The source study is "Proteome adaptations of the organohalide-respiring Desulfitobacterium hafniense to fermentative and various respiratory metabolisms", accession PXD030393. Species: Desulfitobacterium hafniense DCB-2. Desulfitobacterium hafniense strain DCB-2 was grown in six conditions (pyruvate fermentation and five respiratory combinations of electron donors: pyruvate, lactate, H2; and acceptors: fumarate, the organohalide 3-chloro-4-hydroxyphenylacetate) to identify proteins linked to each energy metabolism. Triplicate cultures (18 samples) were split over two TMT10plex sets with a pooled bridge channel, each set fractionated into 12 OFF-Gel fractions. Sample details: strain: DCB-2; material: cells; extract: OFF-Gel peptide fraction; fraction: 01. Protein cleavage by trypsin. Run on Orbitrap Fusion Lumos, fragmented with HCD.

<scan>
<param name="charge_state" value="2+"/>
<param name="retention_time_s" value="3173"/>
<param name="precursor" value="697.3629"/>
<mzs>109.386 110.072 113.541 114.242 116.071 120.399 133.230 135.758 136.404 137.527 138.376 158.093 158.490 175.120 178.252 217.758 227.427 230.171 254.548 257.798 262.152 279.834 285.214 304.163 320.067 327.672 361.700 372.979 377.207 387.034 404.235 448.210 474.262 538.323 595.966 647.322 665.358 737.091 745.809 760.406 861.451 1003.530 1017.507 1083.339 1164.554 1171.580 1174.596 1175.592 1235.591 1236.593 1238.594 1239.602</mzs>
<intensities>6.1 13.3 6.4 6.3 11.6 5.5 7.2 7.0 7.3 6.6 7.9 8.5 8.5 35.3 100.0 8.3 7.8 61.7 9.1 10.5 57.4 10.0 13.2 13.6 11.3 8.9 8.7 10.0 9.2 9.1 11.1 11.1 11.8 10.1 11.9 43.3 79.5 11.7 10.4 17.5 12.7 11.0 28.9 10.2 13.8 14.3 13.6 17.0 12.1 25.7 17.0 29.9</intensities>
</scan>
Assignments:
mz,ion
158.093,y1-17
175.120,y1
230.171,whole tag
262.152,y2
404.235,b2
647.322,b4
760.406,b5
861.451,b6
1003.530,b8
Likeliest peptide: [TMT6plex]-SSENLTAAESR
Posterior probability: 99%
Not ruled out: n/a
Chemical formula: C53[13C]4H97N16[15N]O23
Monoisotopic mass: 1392.7048 Da
Error: +4.6 ppm
Share of listed intensity explained: 28%
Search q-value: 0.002
Protein match: Flagellin (Dhaf_4189, B8FTV4)
Protein positions: 333-343
Termini: one end was not made by the enzyme
Residues the ladder does not order: S1-S2, E3-N4